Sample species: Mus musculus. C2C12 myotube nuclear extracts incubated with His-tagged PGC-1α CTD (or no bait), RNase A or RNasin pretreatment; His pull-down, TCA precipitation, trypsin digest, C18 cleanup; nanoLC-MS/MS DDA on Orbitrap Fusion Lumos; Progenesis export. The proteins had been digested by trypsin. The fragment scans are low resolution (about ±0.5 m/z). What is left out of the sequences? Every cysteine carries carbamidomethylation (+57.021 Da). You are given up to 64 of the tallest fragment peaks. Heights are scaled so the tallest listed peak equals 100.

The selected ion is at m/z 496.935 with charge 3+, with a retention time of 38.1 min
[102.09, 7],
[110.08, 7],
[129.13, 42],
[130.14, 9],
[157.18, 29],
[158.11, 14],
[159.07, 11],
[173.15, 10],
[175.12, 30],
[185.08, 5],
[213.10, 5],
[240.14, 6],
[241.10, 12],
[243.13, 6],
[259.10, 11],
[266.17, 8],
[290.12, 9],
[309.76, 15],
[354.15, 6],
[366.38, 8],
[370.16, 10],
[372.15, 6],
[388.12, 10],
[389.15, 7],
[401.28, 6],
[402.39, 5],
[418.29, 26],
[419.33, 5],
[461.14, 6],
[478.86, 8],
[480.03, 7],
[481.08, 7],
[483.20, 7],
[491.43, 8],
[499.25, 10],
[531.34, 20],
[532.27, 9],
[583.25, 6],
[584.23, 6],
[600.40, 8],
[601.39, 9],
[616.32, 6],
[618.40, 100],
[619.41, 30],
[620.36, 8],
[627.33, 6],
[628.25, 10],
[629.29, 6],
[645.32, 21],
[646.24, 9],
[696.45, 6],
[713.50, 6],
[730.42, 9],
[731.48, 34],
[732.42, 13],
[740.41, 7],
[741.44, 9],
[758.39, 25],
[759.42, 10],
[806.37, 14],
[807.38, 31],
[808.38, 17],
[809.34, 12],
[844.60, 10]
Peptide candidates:
* KEEEELISLKDR (0.99)
PTMs: none | From protein: Troponin T, cardiac muscle (Tnnt2, P50752) | Location: 128-139 | Taxon: Mus musculus | Precursor neutral mass: 1487.783 Da
Explained peaks:
157.18: y(1)-H2O
175.12: y(1)
240.14: b(2)-H2O
266.17: y(4)++
290.12: y(2)
309.76: y(5)++
366.38: y(6)++
370.16: b(3)-NH3
401.28: y(3)-NH3
418.29: y(3)
419.33: y(3) 13C
499.25: b(4)-NH3
531.34: y(4)
532.27: y(4) 13C
601.39: y(5)-NH3
616.32: y(10)++
618.40: y(5)
619.41: y(5) 13C
627.33: b(5)-H2O
628.25: b(5)-NH3
645.32: b(5)
646.24: b(5) 13C
713.50: y(6)-H2O
731.48: y(6)
732.42: y(6) 13C
740.41: b(6)-H2O
758.39: b(6)
759.42: b(6) 13C
844.60: y(7)